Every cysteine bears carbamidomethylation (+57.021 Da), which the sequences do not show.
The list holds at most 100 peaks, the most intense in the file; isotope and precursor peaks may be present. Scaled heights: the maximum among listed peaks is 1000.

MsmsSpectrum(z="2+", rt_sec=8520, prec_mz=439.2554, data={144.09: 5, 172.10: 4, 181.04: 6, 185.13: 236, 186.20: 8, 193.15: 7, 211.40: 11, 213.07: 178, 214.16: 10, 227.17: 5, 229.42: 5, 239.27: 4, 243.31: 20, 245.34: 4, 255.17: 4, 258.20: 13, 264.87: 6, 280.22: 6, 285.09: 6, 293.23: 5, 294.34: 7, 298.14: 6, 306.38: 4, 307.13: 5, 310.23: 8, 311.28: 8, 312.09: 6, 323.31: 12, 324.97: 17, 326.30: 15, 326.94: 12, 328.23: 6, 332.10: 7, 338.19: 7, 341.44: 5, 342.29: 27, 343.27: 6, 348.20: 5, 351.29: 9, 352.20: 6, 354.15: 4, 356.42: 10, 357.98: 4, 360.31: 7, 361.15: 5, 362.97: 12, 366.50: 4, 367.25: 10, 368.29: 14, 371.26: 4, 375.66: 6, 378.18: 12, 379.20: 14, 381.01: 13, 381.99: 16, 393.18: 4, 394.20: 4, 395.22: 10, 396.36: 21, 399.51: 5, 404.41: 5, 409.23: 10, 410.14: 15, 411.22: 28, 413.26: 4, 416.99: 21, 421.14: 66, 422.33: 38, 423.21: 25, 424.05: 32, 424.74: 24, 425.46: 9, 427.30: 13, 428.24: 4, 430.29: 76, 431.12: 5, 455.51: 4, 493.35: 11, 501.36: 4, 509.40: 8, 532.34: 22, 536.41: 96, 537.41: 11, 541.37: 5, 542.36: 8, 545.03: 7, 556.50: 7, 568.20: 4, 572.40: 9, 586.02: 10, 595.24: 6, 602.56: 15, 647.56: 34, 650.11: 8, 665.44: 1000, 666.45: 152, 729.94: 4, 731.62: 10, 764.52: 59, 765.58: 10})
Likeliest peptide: LVELFEK
Confidence: confident
Close rivals: none found
Modifications: none
Calculated monoisotopic mass: 876.4957 Da
Precursor mass error: +0.7 ppm
Cleavages seen: 3 of 6
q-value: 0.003
Protein match: Malonate-semialdehyde dehydrogenase (iolA, P42412)
Position in protein: 188-194
Organism: Bacillus subtilis
What each peak is: 185.13 -> a2, 213.07 -> b2, 342.29 -> b3, 430.29 -> precursor-18^2+, 536.41 -> y4, 537.41 -> y4 isotope, 647.56 -> y5-18, 665.44 -> y5, 666.45 -> y5 isotope, 764.52 -> y6, 765.58 -> y6 isotope

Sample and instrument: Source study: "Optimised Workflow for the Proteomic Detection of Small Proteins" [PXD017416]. The sample was sourced from Bacillus subtilis subsp. subtilis str. 168. Conditions of this sample: strain: 168 trp+; material: cells; extract: Lys-C digest; method: LTQ Orbitrap Elite, CID. Fragmentation method: CID. Expect fragment mass errors of up to 0.5 m/z.